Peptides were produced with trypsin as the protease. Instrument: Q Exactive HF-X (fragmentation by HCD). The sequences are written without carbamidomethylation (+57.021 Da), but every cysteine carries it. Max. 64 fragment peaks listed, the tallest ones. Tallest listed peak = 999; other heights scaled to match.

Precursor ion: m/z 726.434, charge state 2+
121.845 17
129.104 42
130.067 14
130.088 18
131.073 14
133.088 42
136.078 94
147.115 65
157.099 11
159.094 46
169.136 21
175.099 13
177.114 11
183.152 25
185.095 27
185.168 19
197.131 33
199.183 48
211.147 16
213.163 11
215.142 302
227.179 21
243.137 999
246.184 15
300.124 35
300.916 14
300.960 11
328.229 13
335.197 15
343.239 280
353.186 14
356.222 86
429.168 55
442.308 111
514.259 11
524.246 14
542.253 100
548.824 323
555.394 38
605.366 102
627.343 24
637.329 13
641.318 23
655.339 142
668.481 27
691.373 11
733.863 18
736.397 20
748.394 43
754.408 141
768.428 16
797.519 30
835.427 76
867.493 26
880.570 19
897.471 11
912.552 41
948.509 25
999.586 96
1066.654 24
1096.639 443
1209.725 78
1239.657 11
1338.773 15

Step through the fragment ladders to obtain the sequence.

Precursor m/z = 726.434, charge = 2+, neutral mass = 1450.853 Da.

The y-ion series, read from the C-terminus, with a start of 19.018 (water plus a proton):
y1 147.115: +128.097 = K
y2 246.184: +99.069 = V
y3 343.239: +97.055 = P
y4 442.308: +99.069 = V
y5 555.394: +113.086 = L/I
y6 668.481: +113.087 = L/I
y7 797.519: +129.038 = E
y8 912.552: +115.033 = D
y9 999.586: +87.034 = S
y10 1096.639: +97.053 = P
y11 1209.725: +113.086 = L/I
y12 1338.773: +129.048 = E
The whole peptide (MH+) lies 113.09 above the last y ion, matching L/I

Reading from the N-terminal end, the b series starts at a proton (1.007):
b2 243.137: +242.130 = tentatively E + L/I, or K + N, order unknown
b3 356.222: +113.085 = L/I
b? 655.339: +299.117 = a gap that this step does not resolve
b? 897.471: +242.132 = tentatively E + L/I, or K + N, order unknown

Match = IELPSDELIVPVK, mass (calc.) = 1450.828 Da. The ladders do not distinguish L from I.

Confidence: 99%
Ions assigned: {"y1": 147.115, "y2": 246.184, "y3": 343.239, "y4": 442.308, "y5": 555.394, "y6": 668.481, "y7": 797.519, "y8": 912.552, "y9": 999.586, "y10": 1096.639, "y10(2+)": 548.824, "y11": 1209.725, "y11(2+)": 605.366, "y12": 1338.773, "b2": 243.137, "b3": 356.222, "b6": 655.339, "b8": 897.471, "y1-H2O": 129.104, "y1-NH3": 130.088, "b6-H2O": 637.329, "a2": 215.142, "a3": 328.229, "a6": 627.343, "PS-CO internal": 157.099, "VP-CO internal": 169.136, "LP-CO internal": 183.152, "PS internal": 185.095, "IV-CO internal": 185.168, "VP internal": 197.131, "LP internal": 211.147, "IV internal": 213.163, "PSD internal": 300.124, "PSDE internal": 429.168, "PSDEL internal": 542.253}
Likely also present: IITLKPDVWYLSGGGLESTK/3 at m/z 726.41, with b2 227.179, y3 335.197, y7 691.373, y8 748.394, y9 835.427, y10 948.509